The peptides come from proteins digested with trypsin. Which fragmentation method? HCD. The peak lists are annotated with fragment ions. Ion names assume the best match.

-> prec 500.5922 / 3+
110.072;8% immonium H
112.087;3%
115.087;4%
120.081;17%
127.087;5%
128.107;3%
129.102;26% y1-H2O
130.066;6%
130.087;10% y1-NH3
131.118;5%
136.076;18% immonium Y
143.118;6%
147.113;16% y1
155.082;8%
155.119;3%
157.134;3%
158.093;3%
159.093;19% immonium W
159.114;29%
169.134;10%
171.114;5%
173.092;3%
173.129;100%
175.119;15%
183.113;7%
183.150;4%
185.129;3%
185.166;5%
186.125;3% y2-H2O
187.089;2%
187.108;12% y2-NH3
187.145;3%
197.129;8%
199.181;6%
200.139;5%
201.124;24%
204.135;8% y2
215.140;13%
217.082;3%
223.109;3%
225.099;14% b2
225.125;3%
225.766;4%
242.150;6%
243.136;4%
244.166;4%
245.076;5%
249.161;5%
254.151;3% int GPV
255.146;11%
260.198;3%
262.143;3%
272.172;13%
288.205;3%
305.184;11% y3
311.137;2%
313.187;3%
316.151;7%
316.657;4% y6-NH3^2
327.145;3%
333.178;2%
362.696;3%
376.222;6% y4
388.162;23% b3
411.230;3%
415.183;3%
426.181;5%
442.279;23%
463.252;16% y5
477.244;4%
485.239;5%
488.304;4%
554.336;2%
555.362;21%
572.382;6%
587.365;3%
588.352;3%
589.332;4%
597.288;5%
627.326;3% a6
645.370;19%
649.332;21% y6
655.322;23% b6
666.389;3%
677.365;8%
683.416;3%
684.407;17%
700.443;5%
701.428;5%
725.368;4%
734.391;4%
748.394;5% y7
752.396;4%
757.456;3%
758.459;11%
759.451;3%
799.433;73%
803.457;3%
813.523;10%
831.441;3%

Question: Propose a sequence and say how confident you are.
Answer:
* SHYPLGPVWSATGK (confidence 99%)

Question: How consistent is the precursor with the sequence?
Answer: Compared with the calculated m/z (500.5929), the error amounts to -1.4 ppm.